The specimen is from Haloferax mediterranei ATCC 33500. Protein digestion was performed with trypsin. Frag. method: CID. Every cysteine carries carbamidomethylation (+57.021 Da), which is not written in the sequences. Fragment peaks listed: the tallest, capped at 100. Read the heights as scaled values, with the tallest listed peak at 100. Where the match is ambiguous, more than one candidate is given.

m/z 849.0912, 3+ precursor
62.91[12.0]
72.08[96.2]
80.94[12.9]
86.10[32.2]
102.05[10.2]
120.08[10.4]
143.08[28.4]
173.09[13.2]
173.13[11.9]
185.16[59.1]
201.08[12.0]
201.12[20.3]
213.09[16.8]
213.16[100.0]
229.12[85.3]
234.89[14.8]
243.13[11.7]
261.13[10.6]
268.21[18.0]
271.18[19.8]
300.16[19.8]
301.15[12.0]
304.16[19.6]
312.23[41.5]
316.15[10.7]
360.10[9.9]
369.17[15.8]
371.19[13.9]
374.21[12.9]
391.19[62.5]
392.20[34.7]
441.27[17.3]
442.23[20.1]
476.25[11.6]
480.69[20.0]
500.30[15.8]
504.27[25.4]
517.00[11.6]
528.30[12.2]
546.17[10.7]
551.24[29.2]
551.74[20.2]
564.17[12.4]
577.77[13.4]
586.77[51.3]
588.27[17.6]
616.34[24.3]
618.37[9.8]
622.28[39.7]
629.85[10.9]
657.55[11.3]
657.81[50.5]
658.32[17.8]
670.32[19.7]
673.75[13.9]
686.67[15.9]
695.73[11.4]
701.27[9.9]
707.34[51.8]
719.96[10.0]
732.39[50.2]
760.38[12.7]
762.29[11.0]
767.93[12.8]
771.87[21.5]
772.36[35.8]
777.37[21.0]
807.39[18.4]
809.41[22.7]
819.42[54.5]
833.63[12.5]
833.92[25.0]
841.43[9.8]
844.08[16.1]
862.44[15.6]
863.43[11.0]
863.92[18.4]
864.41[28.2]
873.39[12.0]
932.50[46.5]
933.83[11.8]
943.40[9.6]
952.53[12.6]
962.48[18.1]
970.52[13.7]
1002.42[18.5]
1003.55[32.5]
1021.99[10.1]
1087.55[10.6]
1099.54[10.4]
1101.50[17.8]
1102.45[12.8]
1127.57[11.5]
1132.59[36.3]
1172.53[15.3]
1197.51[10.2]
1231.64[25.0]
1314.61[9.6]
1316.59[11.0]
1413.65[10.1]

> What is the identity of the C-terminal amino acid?
Arginine, i.e. R.

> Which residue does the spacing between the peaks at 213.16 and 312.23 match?
The difference is 99.07, which corresponds to valine (V), residue mass 99.07.

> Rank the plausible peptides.
IVVESDDDEVAAAVEALSDLLSER (confidence 99%)

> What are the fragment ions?
Imm-V = 72.08, Imm-L/I = 86.10, Imm-E = 102.05, a2 = 185.16, b2 = 213.16, EVA internal = 300.16, y2 = 304.16, b3 = 312.23, VES internal = 316.15, DDE internal = 360.10, y3 = 391.19, b4 = 441.27, y4 = 504.27, b5 = 528.30, y11++ = 616.34, y6 = 732.39, y7 = 819.42, b8 = 873.39, y8 = 932.50, b9 = 1002.42, y9 = 1003.55, b10 = 1101.50, y10 = 1132.59, b11 = 1172.53, y11 = 1231.64, b13 = 1314.61, b14 = 1413.65